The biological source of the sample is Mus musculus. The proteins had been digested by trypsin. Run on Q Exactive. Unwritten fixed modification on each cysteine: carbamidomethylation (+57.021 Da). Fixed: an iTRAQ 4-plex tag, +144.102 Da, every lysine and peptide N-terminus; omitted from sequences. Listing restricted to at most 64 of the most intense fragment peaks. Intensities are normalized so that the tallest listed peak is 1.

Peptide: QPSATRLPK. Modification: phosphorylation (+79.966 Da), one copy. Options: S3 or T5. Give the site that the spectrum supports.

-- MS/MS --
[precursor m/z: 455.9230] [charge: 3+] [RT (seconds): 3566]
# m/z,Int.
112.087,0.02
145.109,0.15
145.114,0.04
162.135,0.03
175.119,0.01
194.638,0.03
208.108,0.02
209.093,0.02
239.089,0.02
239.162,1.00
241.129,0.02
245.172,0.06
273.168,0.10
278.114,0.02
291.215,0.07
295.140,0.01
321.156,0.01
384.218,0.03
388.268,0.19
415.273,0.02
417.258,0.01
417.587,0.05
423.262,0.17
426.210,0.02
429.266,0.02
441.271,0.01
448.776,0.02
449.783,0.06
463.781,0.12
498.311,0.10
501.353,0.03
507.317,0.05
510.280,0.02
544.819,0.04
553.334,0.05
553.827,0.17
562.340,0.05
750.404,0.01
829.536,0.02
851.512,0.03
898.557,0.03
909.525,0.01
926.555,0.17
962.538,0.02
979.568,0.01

Looking at y6++ at 415.273 and y6 at 829.536, the match is with S3, not with T5. The modified site is S3, giving QPS(ph)ATRLPK.

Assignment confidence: 98%
What each peak is: R-NH3 immonium at 112.087 | tag ion at 145.109 | y2++ at 194.638 | a1 at 245.172 | b1 at 273.168 | y1 at 291.215 | b6-H3PO4++ at 384.218 | y2 at 388.268 | y6++ at 415.273 | prec-H3PO4+++ at 423.262 | y7-H3PO4++ at 449.783 | y8-H3PO4++ at 498.311 | y3 at 501.353 | b4-H3PO4 at 510.280 | y6 at 829.536 | y7-H3PO4 at 898.557